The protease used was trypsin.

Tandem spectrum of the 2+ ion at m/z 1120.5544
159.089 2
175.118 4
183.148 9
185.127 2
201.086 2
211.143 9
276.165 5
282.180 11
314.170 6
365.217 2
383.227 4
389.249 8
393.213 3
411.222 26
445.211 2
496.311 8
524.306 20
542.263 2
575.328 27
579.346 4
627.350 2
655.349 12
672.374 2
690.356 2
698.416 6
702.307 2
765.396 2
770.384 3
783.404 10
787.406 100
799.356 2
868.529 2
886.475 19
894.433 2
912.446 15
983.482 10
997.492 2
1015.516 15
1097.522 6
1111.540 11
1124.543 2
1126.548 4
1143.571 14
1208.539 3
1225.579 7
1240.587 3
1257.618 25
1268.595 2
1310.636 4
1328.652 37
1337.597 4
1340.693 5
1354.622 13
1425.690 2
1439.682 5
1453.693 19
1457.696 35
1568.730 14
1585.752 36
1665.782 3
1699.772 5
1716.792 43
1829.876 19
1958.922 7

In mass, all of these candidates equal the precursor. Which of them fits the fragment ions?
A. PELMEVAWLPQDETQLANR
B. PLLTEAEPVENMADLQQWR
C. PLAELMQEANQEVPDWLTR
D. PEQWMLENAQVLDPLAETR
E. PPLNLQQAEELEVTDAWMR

C, peptide PLAELMQEANQEVPDWLTR. Matches (b and y ions) = 2 for A, 2 for B, 29 for C, 3 for D and 1 for E.

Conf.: high
Matched peaks: 159.089 -> immonium W | 175.118 -> y1 | 183.148 -> a2 | 185.127 -> int. LA | 201.086 -> int. AE | 211.143 -> b2 | 276.165 -> y2 | 282.180 -> b3 | 314.170 -> int. LAE | 383.227 -> a4 | 389.249 -> y3 | 393.213 -> b4-H2O | 411.222 -> b4 | 445.211 -> int. AELM | 496.311 -> a5 | 524.306 -> b5 | 575.328 -> y4 | 627.350 -> a6 | 655.349 -> b6 | 690.356 -> y5 | 765.396 -> b7-H2O | 770.384 -> y6-NH3 | 783.404 -> b7 | 787.406 -> y6 | 886.475 -> y7 | 894.433 -> b8-H2O | 912.446 -> b8 | 983.482 -> b9 | 1015.516 -> y8 | 1097.522 -> b10 | 1111.540 -> parent-H2O^2 | 1126.548 -> y9-NH3 | 1143.571 -> y9 | 1225.579 -> b11 | 1240.587 -> y10-NH3 | 1257.618 -> y10 | 1310.636 -> y11-H2O | 1328.652 -> y11 | 1337.597 -> b12-NH3 | 1354.622 -> b12 | 1425.690 -> a13 | 1439.682 -> y12-H2O | 1453.693 -> b13 | 1457.696 -> y12 | 1568.730 -> y13-NH3 | 1585.752 -> y13 | 1665.782 -> b15 | 1699.772 -> y14-NH3 | 1716.792 -> y14 | 1829.876 -> y15 | 1958.922 -> y16